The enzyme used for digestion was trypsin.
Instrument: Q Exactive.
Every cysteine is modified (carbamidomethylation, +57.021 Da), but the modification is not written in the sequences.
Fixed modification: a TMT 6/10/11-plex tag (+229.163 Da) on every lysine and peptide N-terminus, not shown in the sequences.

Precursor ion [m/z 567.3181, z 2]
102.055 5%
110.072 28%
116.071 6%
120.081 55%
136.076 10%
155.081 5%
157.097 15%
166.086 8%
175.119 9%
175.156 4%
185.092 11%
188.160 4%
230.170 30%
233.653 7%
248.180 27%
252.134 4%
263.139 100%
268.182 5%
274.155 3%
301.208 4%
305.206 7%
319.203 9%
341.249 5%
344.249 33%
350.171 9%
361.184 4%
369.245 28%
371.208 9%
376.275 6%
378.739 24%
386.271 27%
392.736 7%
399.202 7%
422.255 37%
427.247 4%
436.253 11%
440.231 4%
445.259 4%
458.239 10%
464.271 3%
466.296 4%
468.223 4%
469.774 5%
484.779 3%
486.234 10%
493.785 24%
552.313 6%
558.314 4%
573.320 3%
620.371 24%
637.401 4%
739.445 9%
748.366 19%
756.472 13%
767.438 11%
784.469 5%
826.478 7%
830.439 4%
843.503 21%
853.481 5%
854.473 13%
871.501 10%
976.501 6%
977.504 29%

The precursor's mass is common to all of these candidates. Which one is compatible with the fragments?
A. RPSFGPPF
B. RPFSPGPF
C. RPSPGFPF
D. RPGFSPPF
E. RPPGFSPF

Chosen: E (RPPGFSPF). Series b and y, matched ions: 7 for A, 7 for B, 7 for C, 7 for D and 12 for E.

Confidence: good, 95%
Interpreted peaks:
imm. F: 120.081
y1: 166.086
whole tag: 230.170
internal PPG: 252.134
y2: 263.139
b4++: 319.203
y3: 350.171
b1: 386.271
b5++: 392.736
internal PPGF: 399.202
b6-H2O++: 427.247
b6++: 436.253
b2-NH3: 466.296
b7++: 484.779
internal PPGFS: 486.234
prec-H2O++: 558.314
b4-NH3: 620.371
b4: 637.401
y7: 748.366
a5: 756.472
b5-NH3: 767.438
b5: 784.469
a6: 843.503
b6-H2O: 853.481
b6-NH3: 854.473
b6: 871.501